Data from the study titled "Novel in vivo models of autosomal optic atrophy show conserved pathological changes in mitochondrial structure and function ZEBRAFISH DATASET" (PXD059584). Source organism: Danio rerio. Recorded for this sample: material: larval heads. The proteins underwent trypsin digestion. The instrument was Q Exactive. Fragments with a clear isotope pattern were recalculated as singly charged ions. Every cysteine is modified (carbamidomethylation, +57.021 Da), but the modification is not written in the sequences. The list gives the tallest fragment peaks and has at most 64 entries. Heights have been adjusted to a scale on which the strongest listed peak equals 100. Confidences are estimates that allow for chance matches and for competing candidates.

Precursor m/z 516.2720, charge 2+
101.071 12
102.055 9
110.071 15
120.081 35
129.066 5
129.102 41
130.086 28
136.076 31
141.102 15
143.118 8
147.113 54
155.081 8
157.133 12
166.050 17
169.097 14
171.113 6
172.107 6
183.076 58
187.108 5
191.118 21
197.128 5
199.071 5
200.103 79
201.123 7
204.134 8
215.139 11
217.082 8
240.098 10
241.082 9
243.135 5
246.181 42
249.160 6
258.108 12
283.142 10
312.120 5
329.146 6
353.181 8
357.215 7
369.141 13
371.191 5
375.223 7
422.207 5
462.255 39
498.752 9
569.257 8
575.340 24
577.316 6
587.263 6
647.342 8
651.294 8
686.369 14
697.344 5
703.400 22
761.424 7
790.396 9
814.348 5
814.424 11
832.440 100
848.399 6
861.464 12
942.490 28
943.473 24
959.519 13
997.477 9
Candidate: AQEQLSEVK
Posterior probability: 0.99
Modified residues: none; Calculated mass: 1030.5295 Da; Backbone bonds with an ion: 7 of 8; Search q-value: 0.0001; Species: Danio rerio; Neutral mass: 1030.529 Da; Order not fixed by the main ion series: A1-Q2
Peak identities:
- y7+, 832.440
- b2+, 200.103
- b2-NH3+, 183.076
- y1+, 147.113
- y2+, 246.181
- y1-H2O+, 129.102
- y4+, 462.255
- y1-NH3+, 130.086
- y8-H2O+, 942.490
- y5+, 575.340
- y8-NH3+, 943.473
- y6+, 703.400
- y6-NH3+, 686.369
- internal QE, 258.108
- Imm-Q, 101.071
- y7-H2O+, 814.424
- internal QE-H2O, 240.098
- Imm-E, 102.055
- internal SE, 217.082
- internal EQL-H2O, 353.181
- y3+, 375.223
- internal LS, 201.123
- y3-H2O+, 357.215
- b3+, 329.146
- a2+, 172.107
- internal EQL, 371.191
- internal SE-H2O, 199.071
- b3-NH3+, 312.120